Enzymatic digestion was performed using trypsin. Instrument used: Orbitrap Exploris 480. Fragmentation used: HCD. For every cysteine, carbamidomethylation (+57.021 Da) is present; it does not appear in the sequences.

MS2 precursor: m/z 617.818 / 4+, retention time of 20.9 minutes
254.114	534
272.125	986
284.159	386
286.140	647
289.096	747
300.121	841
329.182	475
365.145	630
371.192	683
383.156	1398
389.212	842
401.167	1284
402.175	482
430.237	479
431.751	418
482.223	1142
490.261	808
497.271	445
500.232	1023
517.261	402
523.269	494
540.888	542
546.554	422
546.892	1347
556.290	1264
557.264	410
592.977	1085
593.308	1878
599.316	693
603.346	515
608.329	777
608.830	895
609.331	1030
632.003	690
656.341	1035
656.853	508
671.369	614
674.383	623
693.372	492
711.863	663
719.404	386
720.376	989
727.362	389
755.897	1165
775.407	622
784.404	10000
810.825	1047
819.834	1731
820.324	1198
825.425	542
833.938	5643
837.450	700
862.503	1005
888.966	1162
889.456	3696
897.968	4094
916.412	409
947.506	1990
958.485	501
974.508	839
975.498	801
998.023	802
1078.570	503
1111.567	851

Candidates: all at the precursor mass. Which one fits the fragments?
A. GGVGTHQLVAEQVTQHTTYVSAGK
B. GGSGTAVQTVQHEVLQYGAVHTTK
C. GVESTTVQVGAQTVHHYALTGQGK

Candidate C. Ion types: b and y; matched: 0 for A, 1 for B and 21 for C.

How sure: confident
Fragment annotation: 389.212 y4, 490.261 y5, 603.346 y6, 674.383 y7, 837.450 y8, 974.508 y9, 1111.567 y10, 556.290 y10^2+, 371.192 y10^3+, 656.341 y12^2+, 720.376 y13^2+, 755.897 y14^2+, 784.404 y15^2+, 523.269 y15^3+, 833.938 y16^2+, 897.968 y17^2+, 947.506 y18^2+, 632.003 y18^3+, 998.023 y19^2+, 286.140 b3, 958.485 b10, 329.182 y7-17^2+, 711.863 y13-17^2+, 775.407 y15-18^2+, 825.425 y16-17^2+, 888.966 y17-18^2+, 889.456 y17-17^2+, 557.264 b6-18